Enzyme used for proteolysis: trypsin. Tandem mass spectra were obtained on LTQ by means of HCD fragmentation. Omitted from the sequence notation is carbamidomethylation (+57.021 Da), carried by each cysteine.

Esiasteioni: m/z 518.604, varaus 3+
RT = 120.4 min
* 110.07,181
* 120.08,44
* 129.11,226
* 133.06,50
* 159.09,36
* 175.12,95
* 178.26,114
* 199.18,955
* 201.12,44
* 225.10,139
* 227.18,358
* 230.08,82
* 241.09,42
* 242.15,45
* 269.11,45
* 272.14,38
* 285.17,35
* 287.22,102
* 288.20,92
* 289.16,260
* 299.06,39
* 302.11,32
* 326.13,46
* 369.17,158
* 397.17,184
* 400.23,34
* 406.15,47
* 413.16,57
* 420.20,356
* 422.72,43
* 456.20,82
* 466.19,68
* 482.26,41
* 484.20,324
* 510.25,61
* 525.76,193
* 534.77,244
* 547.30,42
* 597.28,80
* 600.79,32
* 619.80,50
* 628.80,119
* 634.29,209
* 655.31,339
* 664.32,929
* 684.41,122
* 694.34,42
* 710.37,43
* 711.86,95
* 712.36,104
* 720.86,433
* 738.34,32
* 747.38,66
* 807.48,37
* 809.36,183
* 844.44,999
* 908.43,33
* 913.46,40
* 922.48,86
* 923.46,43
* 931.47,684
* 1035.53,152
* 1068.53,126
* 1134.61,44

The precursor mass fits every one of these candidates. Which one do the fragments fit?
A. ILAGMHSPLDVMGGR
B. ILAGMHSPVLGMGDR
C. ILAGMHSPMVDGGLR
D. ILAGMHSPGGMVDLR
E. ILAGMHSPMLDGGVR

A, that is, ILAGMHSPLDVMGGR. The matched b and y ions number 17 for A, 12 for B, 13 for C, 13 for D and 12 for E.

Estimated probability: 99%
Matched peaks: 110.07 imm(H), 175.12 y1, 199.18 a2, 225.10 int(HS), 227.18 b2, 242.15 int(LAG), 269.11 int(MH), 272.14 y3-NH3, 289.16 y3, 326.13 int(GMH), 397.17 int(AGMH), 413.16 int(GMHS), 420.20 y4, 422.72 y8 2+, 525.76 y10-H2O 2+, 534.77 y10 2+, 619.80 y12-H2O 2+, 628.80 y12 2+, 634.29 y6, 655.31 y13-H2O 2+, 664.32 y13 2+, 710.37 b7, 711.86 y14-H2O 2+, 712.36 y14-H2O 2+ M+1, 720.86 y14 2+, 747.38 y7, 844.44 y8, 913.46 y9-H2O, 931.47 y9, 1035.53 b10, 1068.53 y10, 1134.61 b11